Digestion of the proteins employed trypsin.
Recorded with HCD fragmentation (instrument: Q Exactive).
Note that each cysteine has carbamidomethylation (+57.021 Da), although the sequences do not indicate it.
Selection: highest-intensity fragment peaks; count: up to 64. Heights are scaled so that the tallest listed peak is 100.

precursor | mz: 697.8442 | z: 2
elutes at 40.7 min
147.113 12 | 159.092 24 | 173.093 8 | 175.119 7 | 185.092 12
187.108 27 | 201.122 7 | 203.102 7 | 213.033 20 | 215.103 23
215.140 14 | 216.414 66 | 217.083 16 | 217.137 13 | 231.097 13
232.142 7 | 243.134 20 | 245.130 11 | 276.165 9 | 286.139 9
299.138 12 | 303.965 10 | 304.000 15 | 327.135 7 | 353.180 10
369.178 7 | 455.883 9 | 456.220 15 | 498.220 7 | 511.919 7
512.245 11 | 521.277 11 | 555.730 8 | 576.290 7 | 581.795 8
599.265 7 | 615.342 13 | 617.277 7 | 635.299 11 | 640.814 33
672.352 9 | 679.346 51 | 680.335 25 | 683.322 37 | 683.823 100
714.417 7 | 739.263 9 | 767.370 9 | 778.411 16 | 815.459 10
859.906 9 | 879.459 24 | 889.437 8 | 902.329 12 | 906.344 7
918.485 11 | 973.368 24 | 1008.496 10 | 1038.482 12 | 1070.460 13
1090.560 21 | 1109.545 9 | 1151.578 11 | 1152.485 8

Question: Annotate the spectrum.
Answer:
147.11 y1+
521.28 y5+
679.35 y7+
778.41 y8+
879.46 y9+
1008.50 y10+
1109.55 y11+
215.10 b2+
286.14 b3+
617.28 b6+
615.34 y7-CH4SO+
714.42 y8-CH4SO+
815.46 y9-CH4SO+
581.80 y12-H2O++
369.18 b4-H2O+
498.22 b5-H2O+
599.27 b6-H2O+
187.11 a2+

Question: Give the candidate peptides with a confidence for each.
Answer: DVATETVGTGIM(ox)GK, 0.99

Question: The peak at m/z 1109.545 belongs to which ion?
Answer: The signal at m/z 1109.545 corresponds to y11+, namely the last 11 residues (TETVGTGIMGK), charge 1+.

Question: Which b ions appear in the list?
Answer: b2, b3 and b6.